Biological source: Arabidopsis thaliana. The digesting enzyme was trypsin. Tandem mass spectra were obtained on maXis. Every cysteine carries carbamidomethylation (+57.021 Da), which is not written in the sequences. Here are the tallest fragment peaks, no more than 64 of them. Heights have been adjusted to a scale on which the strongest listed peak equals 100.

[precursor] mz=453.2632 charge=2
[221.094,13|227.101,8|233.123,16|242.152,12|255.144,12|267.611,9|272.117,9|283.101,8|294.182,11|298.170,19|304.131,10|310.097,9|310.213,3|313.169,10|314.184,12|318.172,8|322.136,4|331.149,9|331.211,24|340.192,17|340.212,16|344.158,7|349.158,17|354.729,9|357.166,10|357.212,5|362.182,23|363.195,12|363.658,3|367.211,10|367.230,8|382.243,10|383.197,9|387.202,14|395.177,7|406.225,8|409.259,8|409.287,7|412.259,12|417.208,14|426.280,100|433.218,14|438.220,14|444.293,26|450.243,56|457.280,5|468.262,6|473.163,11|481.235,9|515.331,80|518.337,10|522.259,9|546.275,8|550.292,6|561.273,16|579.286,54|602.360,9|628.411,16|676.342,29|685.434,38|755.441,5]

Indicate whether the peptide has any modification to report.
None to report.

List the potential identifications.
{"GYGLAIVGR": 0.99}

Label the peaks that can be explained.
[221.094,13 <b2>|227.101,8 <unknown>|233.123,16 <unknown>|242.152,12 <int. GLA>|255.144,12 <unknown>|267.611,9 <unknown>|272.117,9 <unknown>|283.101,8 <unknown>|294.182,11 <unknown>|298.170,19 <unknown>|304.131,10 <unknown>|310.097,9 <unknown>|310.213,3 <unknown>|313.169,10 <unknown>|314.184,12 <y3-NH3>|318.172,8 <unknown>|322.136,4 <unknown>|331.149,9 <unknown>|331.211,24 <y3>|340.192,17 <unknown>|340.212,16 <unknown>|344.158,7 <unknown>|349.158,17 <unknown>|354.729,9 <unknown>|357.166,10 <unknown>|357.212,5 <unknown>|362.182,23 <unknown>|363.195,12 <unknown>|363.658,3 <unknown>|367.211,10 <unknown>|367.230,8 <unknown>|382.243,10 <unknown>|383.197,9 <unknown>|387.202,14 <unknown>|395.177,7 <unknown>|406.225,8 <unknown>|409.259,8 <unknown>|409.287,7 <unknown>|412.259,12 <unknown>|417.208,14 <unknown>|426.280,100 <y4-H2O>|433.218,14 <unknown>|438.220,14 <unknown>|444.293,26 <y4>|450.243,56 <unknown>|457.280,5 <unknown>|468.262,6 <unknown>|473.163,11 <unknown>|481.235,9 <unknown>|515.331,80 <y5>|518.337,10 <unknown>|522.259,9 <unknown>|546.275,8 <unknown>|550.292,6 <unknown>|561.273,16 <unknown>|579.286,54 <unknown>|602.360,9 <unknown>|628.411,16 <y6>|676.342,29 <unknown>|685.434,38 <y7>|755.441,5 <unknown>]

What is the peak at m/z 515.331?
The ion at m/z 515.331 is y5, corresponding to the last 5 residues (AIVGR), charge 1+.